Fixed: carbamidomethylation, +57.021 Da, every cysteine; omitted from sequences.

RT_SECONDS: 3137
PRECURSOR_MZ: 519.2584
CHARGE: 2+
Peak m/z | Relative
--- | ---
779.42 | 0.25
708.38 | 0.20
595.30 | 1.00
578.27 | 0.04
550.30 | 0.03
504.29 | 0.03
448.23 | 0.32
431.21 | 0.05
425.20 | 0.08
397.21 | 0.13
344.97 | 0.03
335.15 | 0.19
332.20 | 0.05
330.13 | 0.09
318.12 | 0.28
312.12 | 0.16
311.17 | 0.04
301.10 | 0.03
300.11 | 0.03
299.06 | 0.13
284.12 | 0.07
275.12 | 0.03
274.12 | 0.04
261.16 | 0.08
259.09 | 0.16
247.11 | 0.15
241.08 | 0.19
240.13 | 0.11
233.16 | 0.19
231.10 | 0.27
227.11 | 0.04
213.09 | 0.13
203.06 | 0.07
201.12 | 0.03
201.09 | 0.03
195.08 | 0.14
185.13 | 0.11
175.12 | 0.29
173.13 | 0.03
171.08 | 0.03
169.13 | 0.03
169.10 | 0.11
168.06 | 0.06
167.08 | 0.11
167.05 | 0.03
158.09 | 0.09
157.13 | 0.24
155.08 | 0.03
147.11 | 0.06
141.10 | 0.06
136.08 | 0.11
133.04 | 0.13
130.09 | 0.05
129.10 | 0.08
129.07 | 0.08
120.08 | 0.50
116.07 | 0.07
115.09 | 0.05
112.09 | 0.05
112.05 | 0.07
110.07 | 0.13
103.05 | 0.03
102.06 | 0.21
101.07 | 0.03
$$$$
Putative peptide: EEAIFICR, 0.99
Monoisotopic mass: 1036.5012 Da
Precursor error: +1.0 ppm
Share of listed intensity explained: 68%
Backbone bonds with an ion: 6 of 7
Order taken from the database: none
Fragment matches: {"a1+": 102.06, "imm(R-NH3)": 112.09, "imm(F)": 120.08, "imm(C(cam))": 133.04, "int. AI-CO": 157.13, "y1-NH3+": 158.09, "y1+": 175.12, "int. AI": 185.13, "int. EA": 201.09, "a2+": 231.10, "int. IF-CO": 233.16, "b2-H2O+": 241.08, "b2+": 259.09, "int. IF": 261.16, "int. IC": 274.12, "b3-H2O+": 312.12, "y2-NH3+": 318.12, "b3+": 330.13, "int. AIF": 332.20, "y2+": 335.15, "b4-H2O+": 425.20, "y3-NH3+": 431.21, "y3+": 448.23, "y4-NH3+": 578.27, "y4+": 595.30, "y5+": 708.38, "y6+": 779.42}

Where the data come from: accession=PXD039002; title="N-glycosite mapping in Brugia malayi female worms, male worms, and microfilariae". The biological source of the sample is Brugia malayi. The sample: material: microfilariae; time: microfilariae; treatment: PNGase F deglycosylation in 18O water; extract: total tryptic peptides (no enrichment). Enzyme: trypsin. The spectra come from Q Exactive, and fragmentation was by HCD.